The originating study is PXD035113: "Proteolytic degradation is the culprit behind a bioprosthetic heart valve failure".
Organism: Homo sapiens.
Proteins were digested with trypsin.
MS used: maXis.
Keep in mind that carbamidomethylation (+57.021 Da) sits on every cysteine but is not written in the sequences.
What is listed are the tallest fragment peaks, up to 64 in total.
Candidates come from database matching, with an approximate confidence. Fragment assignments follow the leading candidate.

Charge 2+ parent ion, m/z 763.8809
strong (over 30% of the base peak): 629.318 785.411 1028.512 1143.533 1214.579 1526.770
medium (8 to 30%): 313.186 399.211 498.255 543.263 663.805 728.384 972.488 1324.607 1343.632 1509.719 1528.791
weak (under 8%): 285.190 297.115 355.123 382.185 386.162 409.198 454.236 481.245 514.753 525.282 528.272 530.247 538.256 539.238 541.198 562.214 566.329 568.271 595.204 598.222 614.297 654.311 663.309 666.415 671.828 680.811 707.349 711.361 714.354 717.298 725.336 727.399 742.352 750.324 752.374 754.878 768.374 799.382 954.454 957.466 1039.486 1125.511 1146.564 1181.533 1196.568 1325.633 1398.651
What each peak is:
y3	399.211
y5	629.318
y6	728.384
y7	785.411
y9	1028.512
y9++	514.753
y10	1143.533
y11	1214.579
y12++	671.828
y13++	707.349
b3	313.186
b7	742.352
b8	799.382
y3-NH3	382.185
y6-NH3	711.361
y7-NH3	768.374
y8-NH3	954.454
y10-H2O	1125.511
y11-H2O	1196.568
y12-H2O	1324.607
y12-NH3++	663.309
b5-H2O	481.245
b6-H2O	538.256
b6-NH3	539.238
b7-NH3	725.336
a3	285.190
a7	714.354
precursor-H2O++	754.878
Shortlist:
1. LAQAN[Deamidated]GWGVMVSHR - 99%
PTMs: deamidation on N5; Formula: C66H103N21O19S; Error: +0.8 ppm; Backbone bonds with an ion: 9 of 13